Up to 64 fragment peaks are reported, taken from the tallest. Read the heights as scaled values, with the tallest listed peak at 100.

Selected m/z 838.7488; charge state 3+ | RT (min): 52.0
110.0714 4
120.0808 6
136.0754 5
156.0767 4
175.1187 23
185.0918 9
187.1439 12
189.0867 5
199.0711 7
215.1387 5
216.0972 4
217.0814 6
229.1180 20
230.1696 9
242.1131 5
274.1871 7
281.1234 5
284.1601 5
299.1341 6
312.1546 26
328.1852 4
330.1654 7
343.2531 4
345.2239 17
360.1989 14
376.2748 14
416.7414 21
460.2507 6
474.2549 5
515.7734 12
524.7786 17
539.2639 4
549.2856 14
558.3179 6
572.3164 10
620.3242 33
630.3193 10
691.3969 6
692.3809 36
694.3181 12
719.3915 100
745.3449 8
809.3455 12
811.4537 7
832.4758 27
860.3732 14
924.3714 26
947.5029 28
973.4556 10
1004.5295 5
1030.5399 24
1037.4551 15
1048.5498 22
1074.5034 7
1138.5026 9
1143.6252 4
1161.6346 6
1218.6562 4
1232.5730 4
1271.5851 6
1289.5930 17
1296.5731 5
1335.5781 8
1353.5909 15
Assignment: (+229.16)-GFDAVIDTIGGTTLDDSM(+15.99)DAVR
ID confidence: 0.99
Alternative assignments: none close
Formula: C103[13C]4H173N26[15N]O40S
Explained intensity: 75%
Bond coverage: 17 of 21
Neutral mass: 2513.225 Da
Residues whose order the peaks leave open: G1-D3, G11-T12, S17-M18
Peaks accounted for:
| m/z | ion |
|---|---|
| 175.1187 | y1 |
| 274.1871 | y2 |
| 345.2239 | y3 |
| 460.2507 | y4 |
| 694.3181 | y6 |
| 809.3455 | y7 |
| 924.3714 | y8 |
| 1037.4551 | y9 |
| 1138.5026 | y10 |
| 1296.5731 | y12 |
| 1353.5909 | y13 |
| 549.2856 | b3 |
| 620.3242 | b4 |
| 719.3915 | b5 |
| 832.4758 | b6 |
| 947.5029 | b7 |
| 1048.5498 | b8 |
| 1161.6346 | b9 |
| 1218.6562 | b10 |
| 630.3193 | y6-CH4SO |
| 745.3449 | y7-CH4SO |
| 860.3732 | y8-CH4SO |
| 973.4556 | y9-CH4SO |
| 1074.5034 | y10-CH4SO |
| 1232.5730 | y12-CH4SO |
| 1289.5930 | y13-CH4SO |
| 1335.5781 | y13-H2O |
| 1030.5399 | b8-H2O |
| 1143.6252 | b9-H2O |
| 691.3969 | a5 |
| 187.1439 | int. TI-CO |
| 189.0867 | int. DT-CO |
| 199.0711 | int. DT-H2O |
| 215.1387 | int. TI |
| 216.0972 | int. GGT |
| 217.0814 | int. DT |
| 229.1180 | int. ID |
| 312.1546 | int. IDT-H2O |
| 328.1852 | int. VID |
| 330.1654 | int. IDT |
| 120.0808 | immonium F |
| 230.1696 | whole tag |

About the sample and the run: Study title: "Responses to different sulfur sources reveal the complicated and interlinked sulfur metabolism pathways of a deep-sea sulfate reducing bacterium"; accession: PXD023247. In terms of species, the sample is from Oceanidesulfovibrio marinus. Sample details: run type: fraction series; strain: CS1; material: cells. Protease for the digest: trypsin. The instrument was Q Exactive Plus, and the fragmentation method was HCD.